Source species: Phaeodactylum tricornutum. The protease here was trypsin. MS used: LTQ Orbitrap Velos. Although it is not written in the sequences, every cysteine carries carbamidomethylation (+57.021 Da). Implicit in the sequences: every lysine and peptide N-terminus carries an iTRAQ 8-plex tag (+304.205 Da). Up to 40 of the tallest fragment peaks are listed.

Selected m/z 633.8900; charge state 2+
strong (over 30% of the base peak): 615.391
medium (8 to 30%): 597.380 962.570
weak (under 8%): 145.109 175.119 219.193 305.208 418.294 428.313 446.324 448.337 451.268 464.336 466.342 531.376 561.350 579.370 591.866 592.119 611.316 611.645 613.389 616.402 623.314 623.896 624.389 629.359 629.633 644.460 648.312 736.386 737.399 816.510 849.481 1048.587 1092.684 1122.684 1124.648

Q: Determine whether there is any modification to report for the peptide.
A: No reportable modification.

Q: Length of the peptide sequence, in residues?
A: Residues: 8.

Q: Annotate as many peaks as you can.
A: y1 at 175.119, y3 at 451.268, y5 at 623.314, y6 at 736.386, y7 at 849.481, b1 at 418.294, b2 at 531.376, b3 at 644.460, b5 at 816.510

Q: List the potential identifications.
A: LLLGDYLR
ID confidence: 0.99
Lower-ranked matches: none found